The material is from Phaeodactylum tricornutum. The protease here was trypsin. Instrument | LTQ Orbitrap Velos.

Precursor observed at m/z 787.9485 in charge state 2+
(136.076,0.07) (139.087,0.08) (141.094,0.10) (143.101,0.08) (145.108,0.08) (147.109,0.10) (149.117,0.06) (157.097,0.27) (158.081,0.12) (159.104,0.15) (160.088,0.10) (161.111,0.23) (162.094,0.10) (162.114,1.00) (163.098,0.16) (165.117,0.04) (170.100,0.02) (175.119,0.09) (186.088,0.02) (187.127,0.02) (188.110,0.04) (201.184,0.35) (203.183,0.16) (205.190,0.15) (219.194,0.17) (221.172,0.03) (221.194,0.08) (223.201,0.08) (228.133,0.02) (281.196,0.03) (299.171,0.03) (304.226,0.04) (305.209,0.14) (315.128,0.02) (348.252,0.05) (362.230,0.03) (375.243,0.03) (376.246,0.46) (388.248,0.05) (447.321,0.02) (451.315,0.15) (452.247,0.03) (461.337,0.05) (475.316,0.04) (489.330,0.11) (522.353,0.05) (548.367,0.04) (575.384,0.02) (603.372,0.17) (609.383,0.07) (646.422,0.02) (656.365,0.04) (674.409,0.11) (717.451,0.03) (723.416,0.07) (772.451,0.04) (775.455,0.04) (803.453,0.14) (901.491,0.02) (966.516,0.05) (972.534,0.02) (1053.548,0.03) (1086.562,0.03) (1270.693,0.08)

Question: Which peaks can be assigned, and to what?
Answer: {"y1 +K(+304.21)": 451.32, "y2 +A": 522.35, "y3 +S": 609.38, "y4 +Y": 772.45, "y5 +E": 901.49, "y6 +A": 972.53, "y7 +N": 1086.56, "b1 +(+304.21)-A": 376.25, "b2 +L": 489.33, "b3 +N": 603.37, "b4 +A": 674.41, "b5 +E": 803.45, "b6 +Y": 966.52, "b7 +S": 1053.55, "a1": 348.25, "a2": 461.34, "a3": 575.38, "a5": 775.46, "internal LNA": 299.17, "internal NAE": 315.13, "immonium Y": 136.08, "cleaved tag": 305.21}

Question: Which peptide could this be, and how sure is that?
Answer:
- (+304.21)-ALNAEYSAK(+304.21) | 0.99

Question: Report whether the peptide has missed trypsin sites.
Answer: None present.